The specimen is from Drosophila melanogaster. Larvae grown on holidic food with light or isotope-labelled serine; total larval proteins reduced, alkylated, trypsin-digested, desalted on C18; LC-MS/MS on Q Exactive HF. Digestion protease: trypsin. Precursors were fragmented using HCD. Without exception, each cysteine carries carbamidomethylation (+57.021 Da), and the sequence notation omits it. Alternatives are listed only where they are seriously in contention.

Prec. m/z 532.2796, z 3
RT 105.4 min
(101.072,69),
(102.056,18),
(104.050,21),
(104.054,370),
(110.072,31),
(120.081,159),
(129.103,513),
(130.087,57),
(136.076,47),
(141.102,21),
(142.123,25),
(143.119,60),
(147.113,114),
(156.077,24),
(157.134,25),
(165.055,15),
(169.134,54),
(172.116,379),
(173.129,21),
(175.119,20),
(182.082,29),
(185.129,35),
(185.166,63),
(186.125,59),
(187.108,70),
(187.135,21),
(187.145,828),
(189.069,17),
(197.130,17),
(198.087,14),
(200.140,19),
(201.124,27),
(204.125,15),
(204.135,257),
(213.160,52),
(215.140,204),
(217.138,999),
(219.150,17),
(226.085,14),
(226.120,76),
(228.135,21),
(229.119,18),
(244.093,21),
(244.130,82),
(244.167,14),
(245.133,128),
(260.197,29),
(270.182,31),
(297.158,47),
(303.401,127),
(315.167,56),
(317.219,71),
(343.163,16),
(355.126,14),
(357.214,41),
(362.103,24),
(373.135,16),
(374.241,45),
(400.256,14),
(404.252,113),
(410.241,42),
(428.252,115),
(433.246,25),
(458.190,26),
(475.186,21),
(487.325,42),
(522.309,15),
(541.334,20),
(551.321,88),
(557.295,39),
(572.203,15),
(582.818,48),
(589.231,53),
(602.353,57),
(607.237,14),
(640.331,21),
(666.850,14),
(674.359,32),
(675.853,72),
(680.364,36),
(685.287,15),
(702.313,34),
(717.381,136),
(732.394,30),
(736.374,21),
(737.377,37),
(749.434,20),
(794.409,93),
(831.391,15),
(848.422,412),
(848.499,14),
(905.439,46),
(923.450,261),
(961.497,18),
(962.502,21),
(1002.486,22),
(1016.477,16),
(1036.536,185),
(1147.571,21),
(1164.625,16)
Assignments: 147.113 -> y1 +K, 204.135 -> y2 +G, 317.219 -> y3 +I, 404.252 -> y4 +S, 551.321 -> y5 +F, 680.364 -> y6 +E, 794.409 -> y7 +N, 923.450 -> y8 +E, 1036.536 -> y9 +I, 1164.625 -> y10 +K, 582.818 -> y10(2+), 640.331 -> y11(2+) +D, 675.853 -> y12(2+) +A, 732.394 -> y13(2+) +I, 245.133 -> b2 +MI, 129.103 -> y1-18, 130.087 -> y1-17, 186.125 -> y2-18, 187.108 -> y2-17, 905.439 -> y8-18, 666.850 -> y12-18(2+), 217.138 -> a2, 157.134 -> int IA-28, 173.129 -> int SI-28, 185.129 -> int IA, 201.124 -> int SI, 226.085 -> int EN-18, 244.093 -> int EN, 244.130 -> int DK, 315.167 -> int ADK, 355.126 -> int ENE-18, 357.214 -> int DKI, 373.135 -> int ENE, 428.252 -> int IADK, 102.056 -> imm. E, 104.054 -> imm. M, 120.081 -> imm. F
Shortlist:
1. MIADKIENEFSIGK (prob. 0.99)
PTMs: none; Molecular formula: C70H115N17O23S; Monoisotopic mass: 1593.8072 Da; Matched intensity: 54%; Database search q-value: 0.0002; From protein: L-2-hydroxyglutarate dehydrogenase, mitochondrial (L2HGDH, Q9VJ28); Protein positions: 442-455; Taxon: Drosophila melanogaster; Stretches of unproven order: none